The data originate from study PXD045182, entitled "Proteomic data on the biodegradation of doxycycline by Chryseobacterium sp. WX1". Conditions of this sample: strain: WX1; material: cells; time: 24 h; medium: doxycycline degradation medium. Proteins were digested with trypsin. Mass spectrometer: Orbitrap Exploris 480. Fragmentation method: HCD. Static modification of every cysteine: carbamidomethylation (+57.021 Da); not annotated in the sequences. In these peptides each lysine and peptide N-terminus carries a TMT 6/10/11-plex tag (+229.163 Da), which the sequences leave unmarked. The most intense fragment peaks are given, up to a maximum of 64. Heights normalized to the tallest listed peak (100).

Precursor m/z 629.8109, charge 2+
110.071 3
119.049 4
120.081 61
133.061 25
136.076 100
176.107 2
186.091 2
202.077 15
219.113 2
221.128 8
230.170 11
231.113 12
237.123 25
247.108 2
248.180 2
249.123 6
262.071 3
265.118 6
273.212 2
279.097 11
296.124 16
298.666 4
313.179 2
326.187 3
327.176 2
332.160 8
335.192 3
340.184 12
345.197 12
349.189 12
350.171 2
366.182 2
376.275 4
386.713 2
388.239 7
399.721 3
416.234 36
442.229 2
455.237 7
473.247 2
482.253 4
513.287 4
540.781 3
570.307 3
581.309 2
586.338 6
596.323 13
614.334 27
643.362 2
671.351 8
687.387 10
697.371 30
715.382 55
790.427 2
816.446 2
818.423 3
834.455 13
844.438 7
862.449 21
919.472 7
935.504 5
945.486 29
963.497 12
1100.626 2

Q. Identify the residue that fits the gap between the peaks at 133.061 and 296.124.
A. The residue mass of tyrosine (Y) is 163.063, which matches the gap of 163.063.

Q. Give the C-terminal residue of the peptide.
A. It is asparagine (N).

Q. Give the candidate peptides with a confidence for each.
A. DAPTTFTYN
How sure: almost certain, 99%

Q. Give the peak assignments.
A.
m/z 120.081: imm F
m/z 133.061: y1
m/z 136.076: imm Y
m/z 221.128: int(TF-CO)
m/z 230.170: whole tag
m/z 231.113: int(TF-H2O)
m/z 237.123: int(TY-CO)
m/z 247.108: int(TY-H2O)
m/z 249.123: int(TF)
m/z 265.118: int(TY)
m/z 279.097: y2-NH3
m/z 296.124: y2
m/z 332.160: int(TTF-H2O)
m/z 345.197: b1
m/z 350.171: int(TTF)
m/z 388.239: a2
m/z 416.234: b2
m/z 513.287: b3
m/z 586.338: a4
m/z 596.323: b4-H2O
m/z 614.334: b4
m/z 687.387: a5
m/z 697.371: b5-H2O
m/z 715.382: b5
m/z 834.455: a6
m/z 844.438: b6-H2O
m/z 862.449: b6
m/z 935.504: a7
m/z 945.486: b7-H2O
m/z 963.497: b7

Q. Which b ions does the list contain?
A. b1, b2, b3, b4, b5, b6 and b7.